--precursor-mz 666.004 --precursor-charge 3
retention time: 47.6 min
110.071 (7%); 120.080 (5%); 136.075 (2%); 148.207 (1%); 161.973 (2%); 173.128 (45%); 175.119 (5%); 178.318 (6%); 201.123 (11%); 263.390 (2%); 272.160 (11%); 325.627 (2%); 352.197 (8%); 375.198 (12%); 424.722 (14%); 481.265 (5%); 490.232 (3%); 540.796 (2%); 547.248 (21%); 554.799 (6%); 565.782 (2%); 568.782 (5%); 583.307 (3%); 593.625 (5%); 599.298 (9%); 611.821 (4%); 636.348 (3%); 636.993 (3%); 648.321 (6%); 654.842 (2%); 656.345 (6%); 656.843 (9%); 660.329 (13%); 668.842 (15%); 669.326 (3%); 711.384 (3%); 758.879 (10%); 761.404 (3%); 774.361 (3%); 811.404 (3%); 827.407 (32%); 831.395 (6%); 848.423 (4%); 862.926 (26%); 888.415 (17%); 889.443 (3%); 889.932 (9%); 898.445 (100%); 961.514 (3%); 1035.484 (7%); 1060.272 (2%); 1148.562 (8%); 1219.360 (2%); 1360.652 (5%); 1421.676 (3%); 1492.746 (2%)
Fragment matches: y1 175.12; y3 375.20; y4 490.23; y5 547.25; y6 660.33; y8 831.40; y9 888.42; y10 1035.48; y11 1148.56; y13 1360.65; y14 2+ 758.88; y15 2+ 827.41; y16 2+ 862.93; y17 2+ 898.45; y17 3+ 599.30; y18 3+ 636.99; b2 201.12; b3 272.16; b6 636.35; b8 2+ 424.72; b9 961.51; b9 2+ 481.27; b10 2+ 554.80; b11 2+ 583.31; b12 2+ 611.82; b13 2+ 668.84; b16 2+ 811.40; y11-H2O 2+ 565.78; y17-H2O 2+ 889.44; y17-NH3 2+ 889.93; a2 173.13; immonium H 110.07; immonium F 120.08
Candidate sequences:
* SIAAHRPDIFGGNIGDAER, 99%
Modifications: none
Calculated monoisotopic mass: 1994.9922 Da
Cleavages seen: 16 of 18
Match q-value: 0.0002
Neutral mass: 1994.990 Da

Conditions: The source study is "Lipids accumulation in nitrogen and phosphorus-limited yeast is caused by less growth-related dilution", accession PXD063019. Species in the dataset: Yarrowia lipolytica and Rhodotorula toruloides. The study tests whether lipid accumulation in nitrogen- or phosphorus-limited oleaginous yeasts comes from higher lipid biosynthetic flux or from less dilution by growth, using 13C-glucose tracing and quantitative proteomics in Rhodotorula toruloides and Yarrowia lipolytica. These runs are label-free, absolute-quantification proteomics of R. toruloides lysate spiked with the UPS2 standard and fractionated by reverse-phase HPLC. Sample conditions: strain: IFO0880; material: cells; method: label-free data-dependent acquisition, Orbitrap Fusion Lumos. Digestion enzyme: trypsin. Fragmentation was done with HCD.